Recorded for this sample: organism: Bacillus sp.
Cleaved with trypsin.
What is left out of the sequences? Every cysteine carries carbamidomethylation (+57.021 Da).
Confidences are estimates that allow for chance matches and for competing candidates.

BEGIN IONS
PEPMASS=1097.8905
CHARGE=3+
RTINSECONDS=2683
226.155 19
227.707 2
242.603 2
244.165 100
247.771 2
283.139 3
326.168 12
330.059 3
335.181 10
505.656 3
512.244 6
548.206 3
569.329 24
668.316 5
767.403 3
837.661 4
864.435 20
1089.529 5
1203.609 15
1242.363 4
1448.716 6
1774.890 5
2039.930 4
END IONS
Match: HSKPTQANPQGGISNQEAPIHVSNVMPLDPK
Confidence in the match: 60%
Observed mass: 3290.650 Da
What each peak is: 244.165 [y_2], 569.329 [y_5], 864.435 [b_8], 226.155 [y_2-H2O], 1203.609 [b_12], 326.168 [internal PLD], 335.181 [b_3-H2O], 512.244 [internal PTQAN], 1089.529 [b_10], 1774.890 [y_16], 283.139 [internal ANP]